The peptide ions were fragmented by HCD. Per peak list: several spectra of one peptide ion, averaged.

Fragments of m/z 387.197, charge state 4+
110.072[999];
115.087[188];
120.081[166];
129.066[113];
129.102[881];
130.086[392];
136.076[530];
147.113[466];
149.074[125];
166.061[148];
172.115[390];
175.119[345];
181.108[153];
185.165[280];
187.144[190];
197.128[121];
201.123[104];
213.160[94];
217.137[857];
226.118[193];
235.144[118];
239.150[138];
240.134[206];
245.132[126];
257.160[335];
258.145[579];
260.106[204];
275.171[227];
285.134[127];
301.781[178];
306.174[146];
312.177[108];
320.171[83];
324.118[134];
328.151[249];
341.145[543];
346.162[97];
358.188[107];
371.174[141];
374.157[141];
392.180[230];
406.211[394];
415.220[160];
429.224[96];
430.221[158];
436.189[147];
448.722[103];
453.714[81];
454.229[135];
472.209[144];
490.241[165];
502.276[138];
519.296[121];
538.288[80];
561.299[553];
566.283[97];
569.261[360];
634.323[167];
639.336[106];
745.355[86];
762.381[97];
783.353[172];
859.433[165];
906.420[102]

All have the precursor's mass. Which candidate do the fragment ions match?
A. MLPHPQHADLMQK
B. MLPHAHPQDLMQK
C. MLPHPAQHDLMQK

Which one? B, MLPHAHPQDLMQK. Per candidate, the matched b and y ions number 7 for A, 9 for B and 7 for C.

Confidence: almost certain, 99%
Marked peaks:
y1: 147.113
y2: 275.171
y3: 406.211
y4: 519.296
y5: 634.323
y6: 762.381
y7: 859.433
y7++: 430.221
b2: 245.132
y1-H2O: 129.102
y1-NH3: 130.086
y2-H2O: 257.160
y2-NH3: 258.145
y6-NH3: 745.355
y8-NH3++: 490.241
a2: 217.137
int. PQD: 341.145
int. HAH: 346.162
int. PQDL: 454.229
imm. H: 110.072